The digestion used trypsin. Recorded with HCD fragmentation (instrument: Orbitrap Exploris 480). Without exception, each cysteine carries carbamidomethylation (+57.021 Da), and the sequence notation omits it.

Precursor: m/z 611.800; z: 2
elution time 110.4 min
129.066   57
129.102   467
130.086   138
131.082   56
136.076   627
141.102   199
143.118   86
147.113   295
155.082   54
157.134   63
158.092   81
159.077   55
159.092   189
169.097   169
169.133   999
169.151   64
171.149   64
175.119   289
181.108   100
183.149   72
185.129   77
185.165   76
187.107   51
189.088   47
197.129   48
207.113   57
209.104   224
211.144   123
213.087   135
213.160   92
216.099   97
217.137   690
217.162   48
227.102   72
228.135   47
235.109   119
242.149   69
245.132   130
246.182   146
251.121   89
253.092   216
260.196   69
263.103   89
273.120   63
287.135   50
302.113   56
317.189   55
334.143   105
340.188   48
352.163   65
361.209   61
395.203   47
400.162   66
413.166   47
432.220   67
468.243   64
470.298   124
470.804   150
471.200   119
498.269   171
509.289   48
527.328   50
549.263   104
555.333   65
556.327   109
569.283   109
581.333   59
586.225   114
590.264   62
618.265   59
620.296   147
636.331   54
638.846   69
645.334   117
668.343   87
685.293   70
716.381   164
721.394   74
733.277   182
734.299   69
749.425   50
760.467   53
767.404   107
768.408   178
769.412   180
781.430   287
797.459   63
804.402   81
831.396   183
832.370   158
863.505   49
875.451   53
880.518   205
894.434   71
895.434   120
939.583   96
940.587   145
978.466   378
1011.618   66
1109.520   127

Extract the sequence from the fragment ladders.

Converting the precursor at m/z 611.800 (2+) to neutral mass gives 1221.585 Da.

y fragments, read from the C-terminus, starting with one water and one proton (19.018):
y1 147.113: +128.095 = K
y2 246.182: +99.069 = V
y3 361.209: +115.027 = D
y4 498.269: +137.060 = H
y5 645.334: +147.065 = F
y6 716.381: +71.047 = A
y7 831.396: +115.015 = D
y8 978.466: +147.070 = F
y9 1109.520: +131.054 = M
What is left from the last y ion to MH+: 113.07 = L/I

LMFDAFHDVK, calculated mass 1221.585 Da, is the peptide that was matched. These steps cannot tell L from I.

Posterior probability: 0.99
Identified fragments: 147.113 y(1) | 246.182 y(2) | 361.209 y(3) | 498.269 y(4) | 645.334 y(5) | 716.381 y(6) | 831.396 y(7) | 978.466 y(8) | 1109.520 y(9) | 245.132 b(2) | 129.102 y(1)-H2O | 130.086 y(1)-NH3 | 217.137 a(2) | 334.143 internal-FDA | 352.163 internal-HDV | 400.162 internal-FHD | 471.200 internal-DAFH